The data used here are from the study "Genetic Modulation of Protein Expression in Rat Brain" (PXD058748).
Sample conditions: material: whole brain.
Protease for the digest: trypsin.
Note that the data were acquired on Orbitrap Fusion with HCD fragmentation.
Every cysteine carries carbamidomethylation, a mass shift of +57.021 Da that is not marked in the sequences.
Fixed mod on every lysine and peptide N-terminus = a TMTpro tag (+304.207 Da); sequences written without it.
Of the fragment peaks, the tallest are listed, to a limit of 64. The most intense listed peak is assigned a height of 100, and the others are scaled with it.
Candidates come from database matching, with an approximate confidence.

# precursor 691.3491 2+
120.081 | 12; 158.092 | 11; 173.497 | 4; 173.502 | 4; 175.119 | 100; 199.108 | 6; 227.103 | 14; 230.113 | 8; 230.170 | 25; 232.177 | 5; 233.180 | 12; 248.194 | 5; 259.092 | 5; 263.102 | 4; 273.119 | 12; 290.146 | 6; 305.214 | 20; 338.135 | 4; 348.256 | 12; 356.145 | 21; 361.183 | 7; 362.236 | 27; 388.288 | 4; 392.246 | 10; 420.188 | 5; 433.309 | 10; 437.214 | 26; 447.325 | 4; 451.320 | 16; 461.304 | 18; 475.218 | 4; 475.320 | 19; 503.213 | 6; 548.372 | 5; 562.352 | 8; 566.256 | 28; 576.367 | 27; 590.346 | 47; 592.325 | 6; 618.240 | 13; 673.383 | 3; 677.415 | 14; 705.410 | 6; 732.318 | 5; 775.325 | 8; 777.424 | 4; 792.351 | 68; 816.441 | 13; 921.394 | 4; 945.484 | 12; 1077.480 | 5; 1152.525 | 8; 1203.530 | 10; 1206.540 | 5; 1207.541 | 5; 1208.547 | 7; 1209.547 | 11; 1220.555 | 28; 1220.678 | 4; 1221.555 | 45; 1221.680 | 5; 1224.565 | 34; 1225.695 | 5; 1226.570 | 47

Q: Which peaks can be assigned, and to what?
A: {"imm(F)": 120.08, "y(1)-NH3": 158.09, "y(1)": 175.12, "internal EP-CO": 199.11, "internal EP": 227.10, "internal EE": 259.09, "internal FD": 263.10, "y(2)-NH3": 273.12, "y(2)": 290.15, "whole tag": 305.21, "internal EPE-H2O": 338.14, "internal EPE": 356.15, "b(1)": 362.24, "y(3)-NH3": 420.19, "a(2)": 433.31, "y(3)": 437.21, "b(2)": 461.30, "internal PEEF": 503.21, "a(3)": 562.35, "y(4)": 566.26, "b(3)": 590.35, "internal PEEFD": 618.24, "y(6)-NH3": 775.33, "y(6)": 792.35, "b(5)": 816.44, "y(7)": 921.39, "b(6)": 945.48}

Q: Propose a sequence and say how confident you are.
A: GVEPEEFDR
P(correct): 99%

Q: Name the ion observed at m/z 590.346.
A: Ion b(3) is the peak at m/z 590.346: the first 3 residues (GVE), charge 1+.